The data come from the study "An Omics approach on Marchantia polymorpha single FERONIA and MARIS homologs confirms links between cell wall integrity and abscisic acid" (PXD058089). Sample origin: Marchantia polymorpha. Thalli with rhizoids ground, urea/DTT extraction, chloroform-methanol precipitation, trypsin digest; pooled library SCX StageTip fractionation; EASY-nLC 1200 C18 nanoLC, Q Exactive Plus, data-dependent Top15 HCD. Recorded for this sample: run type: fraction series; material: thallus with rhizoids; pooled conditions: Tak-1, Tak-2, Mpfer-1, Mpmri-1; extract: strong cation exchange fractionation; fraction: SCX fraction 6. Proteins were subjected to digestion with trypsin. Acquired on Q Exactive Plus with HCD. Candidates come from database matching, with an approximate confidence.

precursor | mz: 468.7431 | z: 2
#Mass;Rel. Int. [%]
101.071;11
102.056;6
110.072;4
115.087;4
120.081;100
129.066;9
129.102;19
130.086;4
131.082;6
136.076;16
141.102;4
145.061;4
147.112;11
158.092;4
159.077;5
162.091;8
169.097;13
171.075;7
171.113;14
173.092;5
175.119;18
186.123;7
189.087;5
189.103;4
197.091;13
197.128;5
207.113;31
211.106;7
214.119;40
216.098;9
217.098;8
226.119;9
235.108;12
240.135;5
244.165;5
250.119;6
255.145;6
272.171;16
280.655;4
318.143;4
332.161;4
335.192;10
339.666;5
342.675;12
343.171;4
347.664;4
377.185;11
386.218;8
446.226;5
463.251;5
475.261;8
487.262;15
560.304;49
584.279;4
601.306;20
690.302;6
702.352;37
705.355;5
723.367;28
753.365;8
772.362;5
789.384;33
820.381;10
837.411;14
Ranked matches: {"VNYPQTSK": "99%"}
Calculated mass: 935.4712 Da
Precursor error: +0.4 ppm
Share of listed intensity explained: 35%
From protein: RRM domain-containing protein (AXG93_4225s1560, A0A176WTC8)
Species: Marchantia polymorpha
Marked peaks:
- 147.11: y1
- 335.19: y3
- 463.25: y4
- 560.30: y5
- 280.66: y5(2+)
- 723.37: y6
- 837.41: y7
- 214.12: b2
- 377.19: b3
- 129.10: y1-H2O
- 130.09: y1-NH3
- 446.23: y4-NH3
- 705.36: y6-H2O
- 820.38: y7-NH3
- 197.09: b2-NH3
- 584.28: b5-H2O
- 772.36: b7-H2O
- 186.12: a2
- 101.07: immonium Q
- 136.08: immonium Y
Likely also present: FSTNTNPR, 2+, precursor 468.73. Ions: y1 175.12, b2 235.11, y2 272.17, y4 487.26, y5 601.31, y6 702.35, y7 789.38